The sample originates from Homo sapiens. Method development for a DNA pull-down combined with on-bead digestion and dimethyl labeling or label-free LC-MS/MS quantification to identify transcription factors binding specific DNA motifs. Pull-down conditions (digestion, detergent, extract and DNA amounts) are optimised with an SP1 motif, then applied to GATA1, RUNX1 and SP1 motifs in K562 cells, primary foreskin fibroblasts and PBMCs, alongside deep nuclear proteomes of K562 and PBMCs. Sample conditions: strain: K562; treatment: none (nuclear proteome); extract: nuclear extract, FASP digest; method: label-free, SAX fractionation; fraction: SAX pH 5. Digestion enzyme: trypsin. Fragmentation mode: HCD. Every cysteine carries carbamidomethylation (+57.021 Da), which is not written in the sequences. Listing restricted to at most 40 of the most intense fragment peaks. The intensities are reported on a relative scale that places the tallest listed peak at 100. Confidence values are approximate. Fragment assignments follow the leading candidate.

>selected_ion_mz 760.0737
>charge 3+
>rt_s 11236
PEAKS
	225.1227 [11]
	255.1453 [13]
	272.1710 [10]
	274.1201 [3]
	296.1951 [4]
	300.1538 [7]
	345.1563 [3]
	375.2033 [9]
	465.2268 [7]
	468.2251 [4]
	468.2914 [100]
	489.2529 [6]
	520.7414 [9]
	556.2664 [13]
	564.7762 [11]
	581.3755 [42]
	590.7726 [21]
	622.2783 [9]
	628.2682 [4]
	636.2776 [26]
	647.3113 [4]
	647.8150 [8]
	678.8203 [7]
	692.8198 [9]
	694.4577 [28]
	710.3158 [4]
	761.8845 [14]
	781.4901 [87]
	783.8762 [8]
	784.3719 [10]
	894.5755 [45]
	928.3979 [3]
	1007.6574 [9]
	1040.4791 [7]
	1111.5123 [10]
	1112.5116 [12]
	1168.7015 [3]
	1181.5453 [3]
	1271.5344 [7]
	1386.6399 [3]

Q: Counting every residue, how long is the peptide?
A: Residues: 20.

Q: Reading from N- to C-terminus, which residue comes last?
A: Residue: arginine (R).

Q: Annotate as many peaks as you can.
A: 272.17 is y2, 468.29 is y4, 581.38 is y5, 694.46 is y6, 781.49 is y7, 894.58 is y8, 1007.66 is y9, 300.15 is b3, 1040.48 is b9, 520.74 is b9(2+), 1111.51 is b10, 556.27 is b10(2+), 1271.53 is b11, 636.28 is b11(2+), 692.82 is b12(2+), 255.15 is y2-NH3, 783.88 is b14-H2O(2+), 274.12 is internal CL, 345.16 is internal ACL, 784.37 is b14-H2O(2+) M+1, 1112.51 is b10 M+1

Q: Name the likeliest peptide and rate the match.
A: LGEIQHM(ox)SQACLLSLLPVPR
ID confidence: 0.99

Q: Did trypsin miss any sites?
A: It has none.

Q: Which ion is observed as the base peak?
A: m/z 468.2914 is identified as y4, representing the last 4 residues (PVPR), charge 1+.